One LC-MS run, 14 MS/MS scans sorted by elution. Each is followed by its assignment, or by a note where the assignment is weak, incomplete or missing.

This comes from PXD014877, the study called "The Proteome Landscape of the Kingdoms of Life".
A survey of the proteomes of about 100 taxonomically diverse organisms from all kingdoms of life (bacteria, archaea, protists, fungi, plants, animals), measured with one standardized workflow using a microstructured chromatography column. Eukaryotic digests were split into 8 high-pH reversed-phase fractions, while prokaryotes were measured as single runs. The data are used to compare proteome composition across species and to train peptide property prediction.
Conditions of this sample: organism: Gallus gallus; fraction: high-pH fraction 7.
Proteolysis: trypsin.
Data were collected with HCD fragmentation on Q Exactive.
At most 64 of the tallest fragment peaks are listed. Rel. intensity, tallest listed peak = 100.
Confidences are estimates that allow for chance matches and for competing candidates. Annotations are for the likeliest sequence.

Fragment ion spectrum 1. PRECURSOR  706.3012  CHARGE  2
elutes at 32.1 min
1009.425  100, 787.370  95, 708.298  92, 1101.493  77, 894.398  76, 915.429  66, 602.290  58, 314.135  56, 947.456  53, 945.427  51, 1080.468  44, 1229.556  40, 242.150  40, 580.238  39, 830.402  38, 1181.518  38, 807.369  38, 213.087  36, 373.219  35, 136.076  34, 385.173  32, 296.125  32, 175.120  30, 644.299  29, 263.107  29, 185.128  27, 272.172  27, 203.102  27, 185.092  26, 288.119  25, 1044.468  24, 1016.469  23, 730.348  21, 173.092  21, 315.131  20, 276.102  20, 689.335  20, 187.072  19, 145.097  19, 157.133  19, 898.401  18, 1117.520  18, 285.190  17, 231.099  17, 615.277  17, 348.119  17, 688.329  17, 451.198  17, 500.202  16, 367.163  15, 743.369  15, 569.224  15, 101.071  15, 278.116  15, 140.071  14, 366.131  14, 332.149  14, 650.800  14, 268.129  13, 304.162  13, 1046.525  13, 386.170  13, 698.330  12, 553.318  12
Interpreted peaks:
  175.120 y1+ +R
  304.162 y2+ +E
  451.198 y3+ +M(ox)
  580.238 y4+ +E
  708.298 y5+ +Q
  807.369 y6+ +V
  894.398 y7+ +S
  1009.425 y8+ +D
  1080.468 y9+ +A
  1181.518 y10+ +T
  231.099 b2+ +ET
  332.149 b3+ +T
  644.299 y5-CH4SO+
  743.369 y6-CH4SO+
  830.402 y7-CH4SO+
  945.427 y8-CH4SO+
  1016.469 y9-CH4SO+
  1117.520 y10-CH4SO+
  213.087 b2-H2O+
  314.135 b3-H2O+
  385.173 b4-H2O+
  500.202 b5-H2O+
  203.102 a2+
  288.119 int TAD
  101.071 Imm-Q
Best candidate: ETTADSVQEM(ox)ER
Probability correct: 99%
Calculated mass: 1410.5933 Da
Cleavages seen: 10 of 11
Order taken from the database: E1-T2

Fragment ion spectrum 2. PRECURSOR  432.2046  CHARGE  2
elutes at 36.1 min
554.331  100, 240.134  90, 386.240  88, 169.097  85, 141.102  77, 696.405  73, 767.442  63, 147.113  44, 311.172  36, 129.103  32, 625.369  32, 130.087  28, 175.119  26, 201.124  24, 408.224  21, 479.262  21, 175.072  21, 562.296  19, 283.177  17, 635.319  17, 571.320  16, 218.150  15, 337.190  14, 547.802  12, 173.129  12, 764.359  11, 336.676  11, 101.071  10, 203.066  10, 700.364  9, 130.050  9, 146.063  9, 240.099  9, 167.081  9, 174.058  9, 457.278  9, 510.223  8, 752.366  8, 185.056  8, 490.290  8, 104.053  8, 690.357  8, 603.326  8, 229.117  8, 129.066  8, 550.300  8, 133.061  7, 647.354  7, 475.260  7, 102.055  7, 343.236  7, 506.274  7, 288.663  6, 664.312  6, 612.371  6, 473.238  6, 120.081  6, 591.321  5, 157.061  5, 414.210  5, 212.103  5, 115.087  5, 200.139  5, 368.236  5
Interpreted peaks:
  175.119 y1+ +R
  475.260 y5+
  562.296 y6+ +S
  690.357 y7+ +Q
  174.058 b1+ +(ac)-M
  336.676 y7-H2O++
  146.063 a1+
  101.071 Imm-Q
  104.053 Imm-M
Best candidate: (ac)-MQSSAAAR
Probability correct: 90%
Calculated mass: 862.3967 Da
Cleavages seen: 4 of 7
Order taken from the database: S4-A7

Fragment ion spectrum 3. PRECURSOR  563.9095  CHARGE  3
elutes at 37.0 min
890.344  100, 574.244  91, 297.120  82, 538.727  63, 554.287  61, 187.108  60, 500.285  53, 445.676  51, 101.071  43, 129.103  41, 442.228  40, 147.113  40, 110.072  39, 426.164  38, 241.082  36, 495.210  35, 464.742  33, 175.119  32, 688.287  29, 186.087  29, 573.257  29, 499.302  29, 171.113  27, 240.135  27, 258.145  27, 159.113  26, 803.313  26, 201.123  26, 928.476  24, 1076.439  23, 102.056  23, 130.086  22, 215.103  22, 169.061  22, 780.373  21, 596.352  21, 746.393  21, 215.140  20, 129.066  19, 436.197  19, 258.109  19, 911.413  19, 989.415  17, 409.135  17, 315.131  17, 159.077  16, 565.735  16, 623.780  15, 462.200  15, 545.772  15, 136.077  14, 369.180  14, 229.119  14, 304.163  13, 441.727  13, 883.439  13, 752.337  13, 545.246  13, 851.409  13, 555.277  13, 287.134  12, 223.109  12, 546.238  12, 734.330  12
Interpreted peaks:
  175.119 y1+ +R
  436.197 y3+ +TC(cam)
  573.257 y4+ +H
  287.134 y4++
  688.287 y5+ +D
  803.313 y6+ +D
  890.344 y7+ +S
  445.676 y7++
  989.415 y8+ +V
  495.210 y8++
  1076.439 y9+ +S
  538.727 y9++
  574.244 y10++ +A
  623.780 y11++ +V
  752.337 y13++ +QE
  315.131 b3+ +EGQ
  565.735 y10-NH3++
  169.061 b2-H2O+
  297.120 b3-H2O+
  426.164 b4-H2O+
  102.056 a1+
  159.077 a2+
  159.113 int SV-CO
  171.113 int VA
  186.087 int GQ
  187.108 int SV
  201.123 int EV-CO
  229.119 int EV
  240.135 int VAS-H2O
  258.109 int QE
  258.145 int VAS
  101.071 Imm-Q
  110.072 Imm-H
Best candidate: EGQEVASVSDDHTC(cam)R
Probability correct: 99%
Calculated mass: 1688.7060 Da
Cleavages seen: 12 of 14
Order taken from the database: E1-G2, T13-C14

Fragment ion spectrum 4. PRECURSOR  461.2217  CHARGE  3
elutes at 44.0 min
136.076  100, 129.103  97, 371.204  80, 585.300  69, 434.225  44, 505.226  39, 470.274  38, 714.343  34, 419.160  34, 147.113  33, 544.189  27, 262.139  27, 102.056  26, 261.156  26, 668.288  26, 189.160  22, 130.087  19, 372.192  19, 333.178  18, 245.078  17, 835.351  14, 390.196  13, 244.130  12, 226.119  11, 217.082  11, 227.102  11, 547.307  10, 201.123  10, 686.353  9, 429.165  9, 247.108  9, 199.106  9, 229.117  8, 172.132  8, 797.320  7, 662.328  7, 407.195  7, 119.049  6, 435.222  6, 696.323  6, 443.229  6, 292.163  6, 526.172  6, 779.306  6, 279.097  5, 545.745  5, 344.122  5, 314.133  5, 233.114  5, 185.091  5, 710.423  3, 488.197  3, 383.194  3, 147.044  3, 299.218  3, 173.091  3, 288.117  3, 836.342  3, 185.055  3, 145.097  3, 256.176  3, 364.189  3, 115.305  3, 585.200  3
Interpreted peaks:
  147.113 y1+ +K
  262.139 y2+ +D
  333.178 y3+ +A
  434.225 y4+ +T
  547.307 y5+ +L
  662.328 y6+ +D
  545.745 y10++
  292.163 b2+ +YK
  835.351 b7+
  129.103 y1-H2O+
  130.087 y1-NH3+
  244.130 y2-H2O+
  371.204 b3-H2O+
  372.192 b3-NH3+
  288.117 int TAD
  314.133 int PES
  544.189 int PESDD
  102.056 Imm-E
  136.076 Imm-Y
Best candidate: YKPESDDLTADK
Probability correct: 99%
Calculated mass: 1380.6409 Da
Cleavages seen: 7 of 11
Order taken from the database: Y1-K2, P3-D6
Probably mixed in: RVDVDEYDENK (3+), giving b2+ 256.176, y2+ 261.156, y3+ 390.196, b4+ 470.274, y4+ 505.226, b5+ 585.300, y5+ 668.288, b6+ 714.343

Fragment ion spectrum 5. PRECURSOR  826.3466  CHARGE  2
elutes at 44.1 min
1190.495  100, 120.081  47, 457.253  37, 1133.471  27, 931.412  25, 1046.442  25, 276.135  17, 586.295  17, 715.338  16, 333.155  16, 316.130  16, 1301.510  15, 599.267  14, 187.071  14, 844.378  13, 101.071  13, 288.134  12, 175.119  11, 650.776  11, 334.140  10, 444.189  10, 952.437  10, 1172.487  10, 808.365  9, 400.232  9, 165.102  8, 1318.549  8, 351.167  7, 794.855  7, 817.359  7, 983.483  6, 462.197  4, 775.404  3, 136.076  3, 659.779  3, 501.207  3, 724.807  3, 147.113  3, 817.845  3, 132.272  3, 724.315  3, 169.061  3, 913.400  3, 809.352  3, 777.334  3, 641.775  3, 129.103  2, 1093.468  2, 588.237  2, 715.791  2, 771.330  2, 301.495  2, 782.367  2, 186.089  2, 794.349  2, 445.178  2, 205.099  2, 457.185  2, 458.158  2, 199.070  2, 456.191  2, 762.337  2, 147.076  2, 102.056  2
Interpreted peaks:
  175.119 y1+ +R
  400.232 y3+ +PQ
  457.253 y4+ +G
  586.295 y5+ +E
  715.338 y6+ +E
  844.378 y7+ +E
  931.412 y8+ +S
  1046.442 y9+ +D
  1133.471 y10+ +S
  1190.495 y11+ +G
  1318.549 y12+ +Q
  659.779 y12++
  187.071 b2+ +EG
  334.140 b3+ +F
  462.197 b4+ +Q
  913.400 y8-H2O+
  1172.487 y11-H2O+
  650.776 y12-H2O++
  724.315 y13-H2O++
  724.807 y13-NH3++
  169.061 b2-H2O+
  316.130 b3-H2O+
  444.189 b4-H2O+
  501.207 b5-H2O+
  588.237 b6-H2O+
  102.056 a1+
  186.089 int QG
  205.099 int GF
  276.135 int FQ
  333.155 int GFQ
  101.071 Imm-Q
  120.081 Imm-F
Best candidate: EGFQGSDSEEEGPQR
Probability correct: 99%
Calculated mass: 1650.6758 Da
Cleavages seen: 12 of 14
Order taken from the database: E1-G2, P13-Q14

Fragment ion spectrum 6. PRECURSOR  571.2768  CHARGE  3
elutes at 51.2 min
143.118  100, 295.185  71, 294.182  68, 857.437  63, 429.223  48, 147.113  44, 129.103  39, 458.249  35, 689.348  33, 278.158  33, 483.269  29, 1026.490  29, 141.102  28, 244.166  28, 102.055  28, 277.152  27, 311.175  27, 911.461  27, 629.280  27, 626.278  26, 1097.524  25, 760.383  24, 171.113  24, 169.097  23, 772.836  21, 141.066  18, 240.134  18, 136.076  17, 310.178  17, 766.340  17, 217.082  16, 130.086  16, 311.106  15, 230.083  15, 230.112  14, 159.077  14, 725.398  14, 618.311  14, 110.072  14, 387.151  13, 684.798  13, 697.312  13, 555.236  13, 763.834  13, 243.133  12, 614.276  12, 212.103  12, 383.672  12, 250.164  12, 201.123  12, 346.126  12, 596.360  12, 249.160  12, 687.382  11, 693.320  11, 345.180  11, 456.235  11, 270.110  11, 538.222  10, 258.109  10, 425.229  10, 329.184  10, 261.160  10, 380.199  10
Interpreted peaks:
  147.113 y1+ +K
  244.166 y2+ +P
  618.311 y6+
  689.348 y7+ +A
  345.180 y7++
  760.383 y8+ +A
  857.437 y9+ +P
  429.223 y9++
  258.109 b2+ +QE
  387.151 b3+ +E
  555.236 b5+ +PA
  626.278 b6+ +A
  697.312 b7+ +A
  129.103 y1-H2O+
  130.086 y1-NH3+
  766.340 b8-H2O+
  230.112 a2+
  240.134 int PAA
  102.055 Imm-E
Best candidate: QEEPAAASAPAASSEAPK
Probability correct: 99%
Calculated mass: 1710.8061 Da
Cleavages seen: 11 of 17
Order taken from the database: Q1-E2, P4-A5, S8-A9, S13-A16
Probably mixed in: GLGTEC(cam)ADGEEIHQAK (3+), giving b2+ 171.113, b4+ 329.184, y4+ 483.269, y6+ 725.398, y8+ 911.461, y9+ 1026.490, y10+ 1097.524

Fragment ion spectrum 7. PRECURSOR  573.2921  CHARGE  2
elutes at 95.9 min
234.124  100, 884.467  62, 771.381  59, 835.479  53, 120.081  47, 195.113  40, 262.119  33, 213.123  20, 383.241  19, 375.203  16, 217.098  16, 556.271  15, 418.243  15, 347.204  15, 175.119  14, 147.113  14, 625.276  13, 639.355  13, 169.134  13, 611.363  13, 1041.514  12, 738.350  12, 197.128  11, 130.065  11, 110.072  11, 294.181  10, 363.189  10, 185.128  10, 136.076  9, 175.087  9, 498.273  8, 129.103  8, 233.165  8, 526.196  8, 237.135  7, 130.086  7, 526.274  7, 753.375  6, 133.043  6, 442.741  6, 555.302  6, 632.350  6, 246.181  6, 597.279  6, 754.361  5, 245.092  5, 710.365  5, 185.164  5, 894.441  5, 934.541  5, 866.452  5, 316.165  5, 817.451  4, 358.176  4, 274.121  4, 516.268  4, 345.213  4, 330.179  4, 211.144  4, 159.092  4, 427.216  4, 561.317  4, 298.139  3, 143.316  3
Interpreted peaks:
  147.113 y1+ +K
  246.181 y2+ +V
  383.241 y3+ +H
  498.273 y4+ +D
  771.381 y6+ +C(cam)L
  884.467 y7+ +L
  442.741 y7++
  516.268 y8++ +F
  262.119 b2+ +NF
  375.203 b3+ +L
  129.103 y1-H2O+
  130.086 y1-NH3+
  753.375 y6-H2O+
  754.361 y6-NH3+
  866.452 y7-H2O+
  245.092 b2-NH3+
  358.176 b3-NH3+
  234.124 a2+
  347.204 a3+
  237.135 int HV
  274.121 int LC(cam)
  110.072 Imm-H
  120.081 Imm-F
  133.043 Imm-C(cam)
Best candidate: NFLC(cam)LDHVK
Probability correct: 99%
Calculated mass: 1144.5699 Da
Cleavages seen: 7 of 8
Order taken from the database: C4-L5

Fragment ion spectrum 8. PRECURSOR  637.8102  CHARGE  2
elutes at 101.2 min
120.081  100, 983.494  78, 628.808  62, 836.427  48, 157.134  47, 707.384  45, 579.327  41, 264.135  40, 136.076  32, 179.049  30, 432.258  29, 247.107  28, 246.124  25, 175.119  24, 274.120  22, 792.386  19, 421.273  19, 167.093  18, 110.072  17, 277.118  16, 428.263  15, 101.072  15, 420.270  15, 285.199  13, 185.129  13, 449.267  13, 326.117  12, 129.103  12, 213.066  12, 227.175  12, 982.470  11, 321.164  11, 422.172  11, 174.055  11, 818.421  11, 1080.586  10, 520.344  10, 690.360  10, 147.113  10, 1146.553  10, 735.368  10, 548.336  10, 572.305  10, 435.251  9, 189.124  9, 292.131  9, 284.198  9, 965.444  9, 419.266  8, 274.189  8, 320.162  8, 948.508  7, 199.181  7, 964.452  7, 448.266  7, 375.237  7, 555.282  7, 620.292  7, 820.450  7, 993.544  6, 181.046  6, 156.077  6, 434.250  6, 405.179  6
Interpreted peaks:
  175.119 y1+ +R
  274.189 y2+ +V
  375.237 y3+ +T
  432.258 y4+ +G
  579.327 y5+ +F
  707.384 y6+ +Q
  836.427 y7+ +E
  983.494 y8+ +F
  1146.553 y9+ +Y
  292.131 b2+ +QY
  690.360 y6-NH3+
  818.421 y7-H2O+
  274.120 b2-H2O+
  422.172 b3-NH3+
  101.072 a1+
  264.135 a2+
  628.808 precursor-H2O++
  277.118 int FE
  405.179 int FEQ
  120.081 Imm-F
  136.076 Imm-Y
Best candidate: QYFEQFGTVR
Probability correct: 99%
Calculated mass: 1273.6091 Da
Cleavages seen: 9 of 9
Order taken from the database: none

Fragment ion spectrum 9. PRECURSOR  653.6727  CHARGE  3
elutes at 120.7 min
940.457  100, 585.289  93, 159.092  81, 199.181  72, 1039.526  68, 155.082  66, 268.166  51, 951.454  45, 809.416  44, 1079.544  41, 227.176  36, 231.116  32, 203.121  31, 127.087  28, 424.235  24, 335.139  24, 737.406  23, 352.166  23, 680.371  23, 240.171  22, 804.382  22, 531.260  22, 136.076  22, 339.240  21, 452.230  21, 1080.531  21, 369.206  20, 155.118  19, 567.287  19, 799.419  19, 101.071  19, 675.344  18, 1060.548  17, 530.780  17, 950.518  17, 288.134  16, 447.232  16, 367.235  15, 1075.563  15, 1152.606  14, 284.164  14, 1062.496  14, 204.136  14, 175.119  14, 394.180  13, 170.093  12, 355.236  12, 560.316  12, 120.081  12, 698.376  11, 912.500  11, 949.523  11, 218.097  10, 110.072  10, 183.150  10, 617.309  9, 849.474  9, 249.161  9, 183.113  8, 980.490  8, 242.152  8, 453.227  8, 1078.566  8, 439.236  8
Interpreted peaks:
  175.119 y1+ +R
  737.406 y6+
  369.206 y6++
  980.490 b8+
  1075.563 b9-H2O+
  101.071 Imm-Q
  110.072 Imm-H
  120.081 Imm-F
Best candidate: FPEHVQEILEPHLNTR
Probability correct: 60%
Probably mixed in: GPIVMELQTYR (2+), giving b2+ 155.082, b3+ 268.166, b4+ 367.235, y4+ 567.287, y5+ 680.371, y6+ 809.416, y7+ 940.457, y8+ 1039.526, y9+ 1152.606

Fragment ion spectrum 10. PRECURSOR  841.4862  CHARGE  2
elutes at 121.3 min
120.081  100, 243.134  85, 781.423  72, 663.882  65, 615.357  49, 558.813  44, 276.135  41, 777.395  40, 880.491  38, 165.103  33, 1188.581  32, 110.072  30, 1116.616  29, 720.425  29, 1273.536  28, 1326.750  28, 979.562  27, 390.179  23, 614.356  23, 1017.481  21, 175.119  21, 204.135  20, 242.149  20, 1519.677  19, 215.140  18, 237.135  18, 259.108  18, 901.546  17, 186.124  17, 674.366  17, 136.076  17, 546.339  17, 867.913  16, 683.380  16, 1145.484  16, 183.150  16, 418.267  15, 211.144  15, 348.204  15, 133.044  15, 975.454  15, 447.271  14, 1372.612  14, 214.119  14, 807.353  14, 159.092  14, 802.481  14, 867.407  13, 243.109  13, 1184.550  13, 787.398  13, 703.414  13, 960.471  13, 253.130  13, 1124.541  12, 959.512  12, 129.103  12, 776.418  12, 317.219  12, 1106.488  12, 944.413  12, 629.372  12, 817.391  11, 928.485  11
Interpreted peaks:
  204.135 y2+ +GK
  317.219 y3+ +I
  418.267 y4+ +T
  781.423 y7+ +PHE
  880.491 y8+ +V
  979.562 y9+ +V
  1116.616 y10+ +H
  558.813 y10++
  615.357 y11++ +I
  1326.750 y12+ +P
  663.882 y12++
  720.425 y13++ +I
  243.134 b2+ +IE
  703.414 b6+
  802.481 b7+ +V
  901.546 b8+ +V
  683.380 b12++
  129.103 y1-H2O+
  186.124 y2-H2O+
  674.366 b12-H2O++
  215.140 a2+
  183.150 int IP-CO
  211.144 int IP
  237.135 int HV
  348.204 int PIH
  447.271 int PIHV
  546.339 int PIHVV
  110.072 Imm-H
Best candidate: IEIPIHVVPHETIGK
Probability correct: 99%
Calculated mass: 1680.9563 Da
Cleavages seen: 10 of 14
Order taken from the database: I1-E2, P9-E11, G14-K15
Probably mixed in: FQNVNSVTLFVQSNHGDEETTR (3+), giving y1+ 175.119, b2+ 276.135, b3+ 390.179, y7+ 807.353, y8+ 944.413, y10+ 1145.484, y11+ 1273.536, y12+ 1372.612, y13+ 1519.677

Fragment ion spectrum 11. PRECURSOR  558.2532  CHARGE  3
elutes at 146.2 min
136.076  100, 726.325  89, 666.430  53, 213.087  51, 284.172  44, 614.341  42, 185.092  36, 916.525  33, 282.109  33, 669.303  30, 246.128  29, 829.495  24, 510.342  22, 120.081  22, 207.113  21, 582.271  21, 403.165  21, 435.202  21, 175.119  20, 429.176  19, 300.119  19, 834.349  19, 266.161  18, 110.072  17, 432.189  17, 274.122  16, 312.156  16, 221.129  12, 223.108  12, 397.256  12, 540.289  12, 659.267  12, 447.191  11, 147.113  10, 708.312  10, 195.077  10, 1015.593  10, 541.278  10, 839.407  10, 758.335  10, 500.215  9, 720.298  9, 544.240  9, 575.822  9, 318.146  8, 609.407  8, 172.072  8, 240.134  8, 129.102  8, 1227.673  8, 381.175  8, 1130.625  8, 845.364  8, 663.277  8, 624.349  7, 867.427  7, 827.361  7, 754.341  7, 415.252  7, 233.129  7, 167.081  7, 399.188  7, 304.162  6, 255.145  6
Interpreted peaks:
  175.119 y1+ +R
  304.162 y2+ +E
  435.202 y3+ +M
  582.271 y4+ +F
  669.303 y5+ +S
  726.325 y6+ +G
  839.407 y7+ +L
  274.122 b2+ +C(cam)L
  403.165 b3+ +E
  500.215 b4+ +P
  663.277 b5+ +Y
  720.298 b6+ +G
  834.349 b7+ +N
  708.312 y6-H2O+
  246.128 a2+
  318.146 int PYG
  432.189 int PYGN
  120.081 Imm-F
  136.076 Imm-Y
Best candidate: C(cam)LEPYGNLGSFMER
Probability correct: 99%
Calculated mass: 1671.7385 Da
Cleavages seen: 12 of 13
Order taken from the database: C1-L2
Probably mixed in: DPSFPDVSYGVLIHK (3+), giving y1+ 147.113, b2+ 213.087, y2+ 284.172, b3+ 300.119, y3+ 397.256, b4+ 447.191, y4+ 510.342, b5+ 544.240, y5+ 609.407, b6+ 659.267, y6+ 666.430, b7+ 758.335, y7+ 829.495, b8+ 845.364, y8+ 916.525, y9+ 1015.593, y10+ 1130.625, y11+ 1227.673

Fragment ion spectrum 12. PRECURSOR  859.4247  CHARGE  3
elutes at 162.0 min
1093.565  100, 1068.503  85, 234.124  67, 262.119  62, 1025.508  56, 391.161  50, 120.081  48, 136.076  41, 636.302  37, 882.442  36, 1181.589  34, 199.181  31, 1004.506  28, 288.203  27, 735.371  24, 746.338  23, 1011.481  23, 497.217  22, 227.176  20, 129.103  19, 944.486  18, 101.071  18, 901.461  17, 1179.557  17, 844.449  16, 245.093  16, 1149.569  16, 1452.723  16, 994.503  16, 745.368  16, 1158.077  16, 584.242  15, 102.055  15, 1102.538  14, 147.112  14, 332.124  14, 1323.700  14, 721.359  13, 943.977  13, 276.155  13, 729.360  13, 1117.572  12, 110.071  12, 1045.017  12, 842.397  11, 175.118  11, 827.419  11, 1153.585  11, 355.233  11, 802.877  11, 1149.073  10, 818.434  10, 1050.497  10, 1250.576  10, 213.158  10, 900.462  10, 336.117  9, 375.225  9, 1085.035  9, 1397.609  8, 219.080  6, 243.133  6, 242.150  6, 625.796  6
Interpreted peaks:
  175.118 y1+ +R
  1025.508 y8+
  1153.585 y9+ +K
  1323.700 y11+ +GL
  1452.723 y12+ +E
  900.462 y15++ +FTV
  943.977 y16++ +S
  994.503 y17++ +T
  1045.017 y18++ +T
  1093.565 y19++ +P
  1158.077 y20++ +E
  262.119 b2+ +NF
  391.161 b3+ +E
  818.434 y14-NH3++
  1085.035 y19-NH3++
  1149.073 y20-H2O++
  1149.569 y20-NH3++
  245.093 b2-NH3+
  234.124 a2+
  102.055 Imm-E
  120.081 Imm-F
  136.076 Imm-Y
  944.486 y16++ isotope
Best candidate: NFEPTTSFTVEGLKPNTEYVFR
Probability correct: 99%
Calculated mass: 2575.2595 Da
Cleavages seen: 11 of 21
Order taken from the database: N1-F2, F8-V10, G12-L13, P15-F21
Probably mixed in: ILQSSSEVGYDAM(ox)LGEFVNM(ox)VEK (3+), giving y1+ 147.112, b2+ 227.176, y2+ 276.155, b3+ 355.233, y3+ 375.225, y5+ 636.302, y6+ 735.371, b7+ 745.368, b9+ 901.461, y8+ 1011.481, y9+ 1068.503, y10+ 1181.589

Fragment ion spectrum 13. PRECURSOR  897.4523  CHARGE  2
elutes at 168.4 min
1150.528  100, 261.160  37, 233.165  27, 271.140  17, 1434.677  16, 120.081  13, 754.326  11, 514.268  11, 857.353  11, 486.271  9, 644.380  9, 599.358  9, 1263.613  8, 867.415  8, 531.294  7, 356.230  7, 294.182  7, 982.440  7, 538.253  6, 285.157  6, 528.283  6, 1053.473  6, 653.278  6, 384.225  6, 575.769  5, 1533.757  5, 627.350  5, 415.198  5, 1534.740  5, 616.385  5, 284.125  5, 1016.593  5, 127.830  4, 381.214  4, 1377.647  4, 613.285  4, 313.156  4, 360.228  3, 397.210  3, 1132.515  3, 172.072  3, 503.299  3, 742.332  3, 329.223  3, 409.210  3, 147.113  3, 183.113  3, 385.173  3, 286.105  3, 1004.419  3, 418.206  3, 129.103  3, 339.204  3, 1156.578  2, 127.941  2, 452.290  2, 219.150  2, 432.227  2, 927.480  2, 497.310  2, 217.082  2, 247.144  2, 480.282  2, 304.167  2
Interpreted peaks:
  147.113 y1+ +K
  294.182 y2+ +F
  409.210 y3+ +D
  538.253 y4+ +E
  653.278 y5+ +D
  754.326 y6+ +T
  867.415 y7+ +I
  982.440 y8+ +D
  1053.473 y9+ +A
  1150.528 y10+ +P
  575.769 y10++
  1263.613 y11+ +L
  1377.647 y12+ +N
  1434.677 y13+ +G
  1533.757 y14+ +V
  261.160 b2+ +LF
  360.228 b3+ +V
  531.294 b5+ +GN
  644.380 b6+ +L
  129.103 y1-H2O+
  1132.515 y10-H2O+
  514.268 b5-NH3+
  627.350 b6-NH3+
  233.165 a2+
  503.299 a5+
  616.385 a6+
  172.072 int GN
  217.082 int TD
  219.150 int FV-CO
  247.144 int FV
  271.140 int VGN
  284.125 int PAD
  285.157 int GNL
  304.167 int FVG
  384.225 int VGNL
  397.210 int LPAD
  418.206 int FVGN
  613.285 int PADITD
  120.081 Imm-F
Best candidate: LFVGNLPADITDEDFK
Probability correct: 99%
Calculated mass: 1792.8883 Da
Cleavages seen: 14 of 15
Order taken from the database: L1-F2

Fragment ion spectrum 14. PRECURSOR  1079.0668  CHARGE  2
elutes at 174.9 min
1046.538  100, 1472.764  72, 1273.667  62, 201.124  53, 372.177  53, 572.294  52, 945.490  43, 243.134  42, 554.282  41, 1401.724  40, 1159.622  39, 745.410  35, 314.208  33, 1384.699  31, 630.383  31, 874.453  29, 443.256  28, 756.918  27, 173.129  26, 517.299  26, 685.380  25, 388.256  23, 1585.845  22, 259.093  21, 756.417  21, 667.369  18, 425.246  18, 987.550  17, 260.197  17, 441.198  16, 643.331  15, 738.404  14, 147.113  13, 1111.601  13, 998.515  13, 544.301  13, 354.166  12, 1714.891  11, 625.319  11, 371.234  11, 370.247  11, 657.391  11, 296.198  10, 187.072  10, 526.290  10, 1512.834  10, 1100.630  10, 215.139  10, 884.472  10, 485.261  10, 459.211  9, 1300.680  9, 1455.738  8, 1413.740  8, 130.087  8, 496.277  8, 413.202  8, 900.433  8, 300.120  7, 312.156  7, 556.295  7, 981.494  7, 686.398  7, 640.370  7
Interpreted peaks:
  147.113 y1+ +K
  260.197 y2+ +L
  388.256 y3+ +Q
  517.299 y4+ +E
  630.383 y5+ +L
  745.410 y6+ +D
  874.453 y7+ +E
  945.490 y8+ +A
  1046.538 y9+ +T
  1159.622 y10+ +I
  1273.667 y11+ +N
  1401.724 y12+ +Q
  1472.764 y13+ +A
  1585.845 y14+ +L
  1714.891 y15+ +E
  201.124 b2+ +SL
  314.208 b3+ +L
  443.256 b4+ +E
  572.294 b5+ +E
  685.380 b6+ +L
  756.417 b7+ +A
  884.472 b8+ +Q
  998.515 b9+ +N
  1111.601 b10+ +I
  130.087 y1-NH3+
  370.247 y3-H2O+
  1384.699 y12-NH3+
  1455.738 y13-NH3+
  296.198 b3-H2O+
  554.282 b5-H2O+
  667.369 b6-H2O+
  738.404 b7-H2O+
  981.494 b9-NH3+
  173.129 a2+
  544.301 a5+
  215.139 int IT
  243.134 int LE
  259.093 int EE
  354.166 int LEE-H2O
  372.177 int LEE
  485.261 int LLEE
Best candidate: SLLEELAQNITAEDLEQLK
Probability correct: 99%
Calculated mass: 2156.1212 Da
Cleavages seen: 17 of 18
Order taken from the database: S1-L2